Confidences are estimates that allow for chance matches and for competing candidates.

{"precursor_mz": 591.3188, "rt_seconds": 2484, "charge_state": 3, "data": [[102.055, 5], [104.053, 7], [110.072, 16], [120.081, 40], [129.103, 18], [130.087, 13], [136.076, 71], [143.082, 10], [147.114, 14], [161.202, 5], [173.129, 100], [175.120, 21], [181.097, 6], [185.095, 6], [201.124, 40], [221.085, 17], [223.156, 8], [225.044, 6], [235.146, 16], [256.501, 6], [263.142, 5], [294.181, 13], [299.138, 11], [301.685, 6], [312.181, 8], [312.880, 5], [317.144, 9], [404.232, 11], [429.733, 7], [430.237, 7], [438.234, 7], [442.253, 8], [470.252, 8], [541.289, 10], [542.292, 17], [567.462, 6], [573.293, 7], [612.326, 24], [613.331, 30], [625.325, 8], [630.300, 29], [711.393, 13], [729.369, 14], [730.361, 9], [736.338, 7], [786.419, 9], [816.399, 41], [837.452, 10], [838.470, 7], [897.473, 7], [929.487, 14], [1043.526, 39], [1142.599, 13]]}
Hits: {"SILGSTAVNLSVSSGSHR": "near certain"}
Molecular formula: C73H126N24O27
Theoretical neutral mass: 1770.9224 Da
Precursor mass error: +6.8 ppm
Matched intensity: 41%
Bonds covered: 9 of 17
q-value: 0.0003
Organism: Saccharomyces cerevisiae
Precursor neutral mass: 1770.935 Da
Order not shown by the fragments: S1-I2, L3-A7, S13-S16
Assignments: y1+ at 175.120 | y2+ at 312.181 | y6+ at 630.300 | y7+ at 729.369 | y8+ at 816.399 | y9+ at 929.487 | y10+ at 1043.526 | y11+ at 1142.599 | y16++ at 786.419 | b2+ at 201.124 | a2+ at 173.129 | imm H at 110.072

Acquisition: The sample originates from Saccharomyces cerevisiae. Recorded for this sample: material: mitochondria; genotype: wild type; method: Orbitrap Exploris 480, DDA positive mode. Protein cleavage by trypsin. Frag. method: HCD.